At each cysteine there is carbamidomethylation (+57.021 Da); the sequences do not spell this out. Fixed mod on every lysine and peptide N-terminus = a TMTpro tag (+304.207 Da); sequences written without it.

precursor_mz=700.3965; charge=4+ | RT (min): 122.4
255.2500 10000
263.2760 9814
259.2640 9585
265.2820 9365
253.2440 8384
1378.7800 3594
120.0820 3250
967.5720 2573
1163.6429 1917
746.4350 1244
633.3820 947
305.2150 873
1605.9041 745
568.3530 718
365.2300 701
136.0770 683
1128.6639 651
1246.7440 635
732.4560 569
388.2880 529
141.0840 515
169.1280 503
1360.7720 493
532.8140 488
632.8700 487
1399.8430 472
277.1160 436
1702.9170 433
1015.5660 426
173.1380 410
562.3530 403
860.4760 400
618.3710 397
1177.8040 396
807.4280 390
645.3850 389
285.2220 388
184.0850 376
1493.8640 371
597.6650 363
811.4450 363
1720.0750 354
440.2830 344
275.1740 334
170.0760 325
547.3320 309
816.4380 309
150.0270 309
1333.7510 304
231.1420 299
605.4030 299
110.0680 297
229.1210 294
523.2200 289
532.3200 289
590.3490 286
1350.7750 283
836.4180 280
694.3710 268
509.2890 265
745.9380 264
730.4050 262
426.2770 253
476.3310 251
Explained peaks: immonium F 120.0820, tag ion 305.2150, b4 2+ 532.8140, y2 562.3530, b6 2+ 632.8700, y3 633.3820, y4 732.4560, b8 2+ 746.4350, b10 2+ 860.4760, b3 967.5720, b7-H2O 1360.7720, b7 1378.7800, b9 1605.9041, b10-NH3 1702.9170
Rank 1: KDDPVTNLNNAFEVAE(-h2o)K - fairly confident
Molecular formula: C106[13C]21H203N25[15N]6O38
Calculated monoisotopic mass: 2797.5432 Da
Precursor mass error: +4.9 ppm
Explained intensity: 20%
Cleavages seen: 10 of 16
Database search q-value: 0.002
Residues whose order the peaks leave open: K1-D3, V5-T6, A11-E13, E16-K17

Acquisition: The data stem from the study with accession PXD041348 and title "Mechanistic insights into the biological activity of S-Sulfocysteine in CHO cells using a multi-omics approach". The biological source of the sample is Cricetulus griseus. Sample details: run type: fraction series; strain: CHO-K1 GS; material: cells; extract: tryptic peptides, high pH reversed-phase fraction; fraction: fraction 3. Enzyme used for proteolysis: trypsin. The instrument used was timsTOF Pro.